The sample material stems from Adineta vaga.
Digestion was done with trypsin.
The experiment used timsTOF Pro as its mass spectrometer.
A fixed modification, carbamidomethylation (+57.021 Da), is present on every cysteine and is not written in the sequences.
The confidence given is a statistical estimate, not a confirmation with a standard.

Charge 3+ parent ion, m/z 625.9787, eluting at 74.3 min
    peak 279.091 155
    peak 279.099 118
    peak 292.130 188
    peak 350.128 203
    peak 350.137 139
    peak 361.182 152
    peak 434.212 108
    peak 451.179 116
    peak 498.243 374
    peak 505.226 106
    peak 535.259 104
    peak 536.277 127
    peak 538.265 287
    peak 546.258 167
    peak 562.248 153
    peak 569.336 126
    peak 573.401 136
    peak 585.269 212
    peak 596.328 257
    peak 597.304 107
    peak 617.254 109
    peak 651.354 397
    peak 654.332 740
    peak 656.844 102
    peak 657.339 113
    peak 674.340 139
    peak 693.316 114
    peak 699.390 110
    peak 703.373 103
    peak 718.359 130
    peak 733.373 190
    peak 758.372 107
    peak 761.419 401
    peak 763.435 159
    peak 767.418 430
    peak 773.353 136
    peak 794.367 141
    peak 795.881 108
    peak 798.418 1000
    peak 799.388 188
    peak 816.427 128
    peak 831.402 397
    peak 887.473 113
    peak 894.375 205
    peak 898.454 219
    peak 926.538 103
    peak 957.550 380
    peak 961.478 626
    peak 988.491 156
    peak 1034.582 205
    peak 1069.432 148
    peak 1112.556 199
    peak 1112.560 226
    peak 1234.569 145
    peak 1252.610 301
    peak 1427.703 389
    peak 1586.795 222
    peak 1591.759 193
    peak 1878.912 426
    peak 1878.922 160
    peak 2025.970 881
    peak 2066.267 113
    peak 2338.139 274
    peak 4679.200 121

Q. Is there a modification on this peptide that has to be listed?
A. Modifications to report: none.

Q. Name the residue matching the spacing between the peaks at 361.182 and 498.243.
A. Between the peaks lies a gap of 137.061, matching histidine (H), for which the residue mass is 137.059.

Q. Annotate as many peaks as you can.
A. 361.18 (y3 +ADR); 498.24 (y4 +H); 597.30 (y5 +V); 654.33 (y6 +G); 767.42 (y7 +L); 898.45 (y8 +M); 1112.56 (y10 +VD); 656.84 (y12^2 +LS); 1427.70 (y13 +D); 795.88 (y14^2 +Y); 831.40 (y15^2 +A); 758.37 (b14^2); 1586.80 (b15 +A); 546.26 (b5-H2O); 350.14 (int. AYD)

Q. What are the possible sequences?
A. ITAYDLSVDMLGVHADR
Confidence: 99%
Could also be: none

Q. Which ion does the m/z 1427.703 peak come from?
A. At m/z 1427.703: y13, corresponding to the last 13 residues (DLSVDMLGVHADR), charge 1+.

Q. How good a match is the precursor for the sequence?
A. theoretical_mz=625.9805; error=-2.9 ppm.

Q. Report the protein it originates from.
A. AMP deaminase 2 (EDS130_LOCUS6250, A0A813UX19, Adineta ricciae), residues 514 to 530 (shared; other genes: 10).

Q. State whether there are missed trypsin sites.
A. It has none.